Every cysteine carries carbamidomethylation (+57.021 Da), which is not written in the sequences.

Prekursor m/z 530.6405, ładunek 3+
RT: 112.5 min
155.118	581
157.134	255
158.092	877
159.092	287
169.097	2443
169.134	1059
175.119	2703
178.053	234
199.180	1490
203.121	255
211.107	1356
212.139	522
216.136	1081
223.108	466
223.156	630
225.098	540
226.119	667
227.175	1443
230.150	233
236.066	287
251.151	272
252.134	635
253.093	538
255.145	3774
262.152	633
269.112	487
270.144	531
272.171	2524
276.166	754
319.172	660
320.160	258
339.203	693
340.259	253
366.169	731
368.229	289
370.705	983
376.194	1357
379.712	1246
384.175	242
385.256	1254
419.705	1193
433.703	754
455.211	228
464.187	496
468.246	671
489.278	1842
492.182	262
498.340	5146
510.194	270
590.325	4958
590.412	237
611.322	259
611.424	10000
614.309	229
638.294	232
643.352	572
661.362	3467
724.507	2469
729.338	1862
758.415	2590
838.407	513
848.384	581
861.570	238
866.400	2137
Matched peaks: 175.119 y1 +R; 272.171 y2 +P; 385.256 y3 +I; 498.340 y4 +I; 611.424 y5 +I; 724.507 y6 +I; 861.570 y7 +H; 614.309 b5; 729.338 b6 +D; 866.400 b7 +H; 433.703 b7^2; 158.092 y1-NH3; 255.145 y2-NH3; 368.229 y3-NH3; 211.107 b2-H2O; 339.203 b3-H2O; 468.246 b4-H2O; 848.384 b7-H2O; 838.407 a7; 199.180 int(II-CO); 216.136 int(SK); 223.156 int(HI-CO); 225.098 int(DH-CO); 227.175 int(II); 251.151 int(HI); 253.093 int(DH); 340.259 int(III); 510.194 int(EQDH)
Proposed peptides:
  (fo)-ISKEQDHIIIIPR - fairly high
Error: +3.8 ppm
Explained intensity: 58%
Backbone bonds with an ion: 8 of 12
Protein's organism: Mus musculus
Neutral mass: 1588.900 Da
Order taken from the database: I1-Q5

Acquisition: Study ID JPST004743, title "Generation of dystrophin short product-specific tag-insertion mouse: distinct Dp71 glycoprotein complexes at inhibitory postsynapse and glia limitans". The sample analysed here came from Mus musculus. Cleaved with trypsin. How were the spectra acquired? On Q Exactive, using HCD.